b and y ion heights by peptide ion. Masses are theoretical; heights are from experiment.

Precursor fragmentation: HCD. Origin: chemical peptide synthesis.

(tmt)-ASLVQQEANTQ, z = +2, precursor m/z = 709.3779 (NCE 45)
147.076 30 y1
248.124 12 y2
301.207 22 b1
388.239 64 b2
501.323 100 b3
600.392 60 b4
728.450 23 b5
856.509 5 b6
985.552 3 b7

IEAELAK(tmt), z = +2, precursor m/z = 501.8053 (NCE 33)
243.134 70 b2
314.171 33 b3
376.276 81 y1
443.214 15 b4
447.313 100 y2
560.397 65 y3
689.440 31 y4
760.477 64 y5
889.519 7 y6

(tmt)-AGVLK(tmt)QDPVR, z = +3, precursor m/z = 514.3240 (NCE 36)
175.119 23 y1
301.207 3 b1
358.229 2 b2
371.240 68 y3
457.297 6 b3
464.323 6 b5²⁺
528.352 5 b6²⁺
570.381 2 b4
585.866 100 b7²⁺
620.882 2 y9²⁺
634.392 2 b8²⁺
683.927 5 b9²⁺

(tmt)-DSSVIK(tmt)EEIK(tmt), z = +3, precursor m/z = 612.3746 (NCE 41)
345.197 69 b1
376.276 100 y1
432.229 20 b2
489.360 52 y2
519.261 67 b3
544.839 16 b6²⁺
552.855 23 y5²⁺
609.361 38 b7²⁺
658.931 6 y7²⁺
673.882 56 b8²⁺
702.447 8 y8²⁺
730.424 25 b9²⁺
731.414 64 b5
745.963 29 y9²⁺
747.445 53 y4
1104.703 8 y5

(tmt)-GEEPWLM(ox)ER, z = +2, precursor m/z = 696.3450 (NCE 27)
175.119 88 y1
287.192 15 b1
304.162 13 y2
416.234 44 b2
451.197 4 y3
545.277 100 b3
564.281 4 y4
642.330 7 b4
828.409 19 b5
847.413 22 y6
941.493 19 b6
976.456 7 y7
1088.528 6 b7
1105.498 1 y8
1217.571 8 b8

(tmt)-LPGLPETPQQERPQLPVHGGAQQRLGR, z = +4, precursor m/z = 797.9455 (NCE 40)
175.119 28 y1
232.140 8 y2
315.196 3 y5²⁺
343.254 100 b1
345.224 3 y3
440.307 3 b2
443.254 3 y8²⁺
471.765 8 y9²⁺
497.328 24 b3
540.294 16 y10²⁺
590.671 4 y16³⁺
610.413 50 b4
638.355 16 y12²⁺
694.897 3 y13²⁺
751.409 13 y20³⁺
757.443 3 y6
785.091 10 y21³⁺
788.438 8 b12²⁺
807.453 27 y15²⁺
811.446 4 b21³⁺
828.106 3 y22³⁺
836.508 14 b6
860.456 35 y23³⁺
885.501 10 y8
898.151 3 y24³⁺
900.994 5 b14²⁺
917.158 4 y25³⁺
937.556 11 b7
942.523 14 y9
949.509 35 y26³⁺
957.536 11 b15²⁺
1005.554 11 b26³⁺
1006.062 9 b16²⁺
1055.597 8 b17²⁺
1078.083 3 y19²⁺
1079.582 8 y10
1126.610 16 y20²⁺
1177.133 4 y21²⁺
1241.655 6 y22²⁺
1275.703 6 y12
1290.181 17 y23²⁺

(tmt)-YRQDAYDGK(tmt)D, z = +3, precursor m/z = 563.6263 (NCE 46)
134.045 3 y1
275.171 23 b2²⁺
339.200 8 b3²⁺
393.234 29 b1
396.714 100 b4²⁺
432.232 9 b5²⁺
491.303 11 y2
513.764 3 b6²⁺
548.324 90 y3
549.335 48 b2
570.772 3 y8²⁺
571.277 29 b7²⁺
599.788 6 b8²⁺
648.823 5 y9²⁺
663.351 48 y4
677.393 6 b3
792.420 32 b4
826.414 16 y5
863.457 7 b5
897.452 20 y6
1012.478 5 y7
1141.548 17 b7
1198.569 8 b8

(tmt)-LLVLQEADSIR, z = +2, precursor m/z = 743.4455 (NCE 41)
175.119 69 y1
288.203 10 y2
343.254 82 b1
375.235 100 y3
456.338 79 b2
490.262 7 y4
555.407 77 b3
561.299 24 y5
668.491 38 b4
690.342 7 y6
796.549 17 b5
818.400 10 y7
925.592 12 b6
931.484 23 y8
996.629 3 b7
1030.553 20 y9
1111.656 12 b8
1143.637 25 y10
1198.688 3 b9

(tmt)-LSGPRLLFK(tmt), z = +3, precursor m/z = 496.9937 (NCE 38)
262.176 3 y2²⁺
343.254 26 b1
370.734 53 b5²⁺
376.276 60 y1
427.276 5 b6²⁺
430.286 21 b2
483.819 10 b7²⁺
487.308 55 b3
501.837 7 y6²⁺
523.344 100 y2
530.347 9 y7²⁺
557.353 9 b8²⁺
573.863 28 y8²⁺
636.428 40 y3
749.512 21 y4

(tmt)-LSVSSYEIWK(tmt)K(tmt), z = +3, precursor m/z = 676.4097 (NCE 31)
343.254 50 b1
367.270 9 y2²⁺
376.276 58 y1
430.286 31 b2
460.310 59 y3²⁺
516.852 100 y4²⁺
529.355 24 b3
581.373 24 y5²⁺
616.387 15 b4
662.905 17 y6²⁺
703.419 25 b5
706.421 18 y7²⁺
733.534 26 y2
749.937 51 y8²⁺
799.471 26 y9²⁺
826.477 43 b10²⁺
842.987 95 y10²⁺
866.482 16 b6
919.613 45 y3
995.525 74 b7
1032.697 9 y4
1108.609 21 b8
1498.867 14 y8

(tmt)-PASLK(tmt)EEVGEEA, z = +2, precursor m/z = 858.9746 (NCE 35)
219.098 2 y2
327.223 2 b1
398.260 19 b2
485.292 19 b3
504.230 1 y5
542.842 28 b6²⁺
598.376 14 b4
607.363 100 b7²⁺
656.897 44 b8²⁺
685.408 29 b9²⁺
749.930 63 b10²⁺
814.451 42 b11²⁺
955.634 2 b5
1084.677 3 b6
1119.573 9 y8
1213.719 6 b7
1232.657 4 y9
1319.689 10 y10
1369.809 1 b9
1390.726 4 y11

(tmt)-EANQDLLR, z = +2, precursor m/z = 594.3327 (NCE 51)
175.119 100 y1
288.203 12 y2
359.213 56 b1
401.287 37 y3
430.250 40 b2
544.293 41 b3
672.351 10 b4
758.416 1 y6
787.378 39 b5
829.453 4 y7

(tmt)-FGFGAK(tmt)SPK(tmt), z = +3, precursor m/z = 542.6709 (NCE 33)
376.276 20 y1
377.239 31 b1
434.260 15 b2
459.313 16 y4²⁺
473.328 61 y2
494.831 5 y5²⁺
523.342 29 y6²⁺
533.826 38 b6²⁺
560.361 32 y3
577.342 45 b7²⁺
581.328 17 b3
596.876 16 y7²⁺
625.387 100 y8²⁺
638.350 11 b4
709.387 8 b5